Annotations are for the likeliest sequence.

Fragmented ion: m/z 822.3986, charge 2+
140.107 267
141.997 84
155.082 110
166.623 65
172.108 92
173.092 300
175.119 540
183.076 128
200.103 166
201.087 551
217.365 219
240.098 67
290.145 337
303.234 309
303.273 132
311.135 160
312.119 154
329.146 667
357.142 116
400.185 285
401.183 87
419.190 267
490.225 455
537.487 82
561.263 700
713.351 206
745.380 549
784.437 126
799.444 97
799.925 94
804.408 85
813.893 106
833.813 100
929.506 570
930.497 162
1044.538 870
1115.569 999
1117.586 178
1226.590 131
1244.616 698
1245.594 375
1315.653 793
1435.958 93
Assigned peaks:
175.119 → y1 +R
290.145 → y2 +D
419.190 → y3 +E
490.225 → y4 +A
561.263 → y5 +A
745.380 → y6 +K(+56.03)
929.506 → y7 +K(+56.03)
1044.538 → y8 +D
1115.569 → y9 +A
1244.616 → y10 +E
1315.653 → y11 +A
201.087 → b2 +AE
329.146 → b3 +Q
400.185 → b4 +A
401.183 → y3-H2O
1226.590 → y10-H2O
713.351 → y12-H2O++
183.076 → b2-H2O
311.135 → b3-H2O
312.119 → b3-NH3
173.092 → a2
813.893 → precursor-NH3++
172.108 → int. QA-CO
200.103 → int. QA
Call: AEQAEADK(+56.03)K(+56.03)AAEDR (prob. 90%)
Chemical formula: C67H110N20O28
Precursor mass error: +1.7 ppm
Share of listed intensity explained: 78%
Protein: Tropomyosin alpha-1 chain (TPM1, P09493)
Protein positions: 22-35
Protein's organism: Homo sapiens
Neutral mass: 1642.783 Da
Order taken from the database: A1-E2

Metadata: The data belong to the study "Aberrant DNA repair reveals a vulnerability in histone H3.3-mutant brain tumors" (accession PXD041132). This one is from Homo sapiens. The sample: strain: U2OS; material: cells (histone gel bands from total extract). Proteins were proteolysed with trypsin. Recorded with HCD fragmentation (instrument: Q Exactive HF).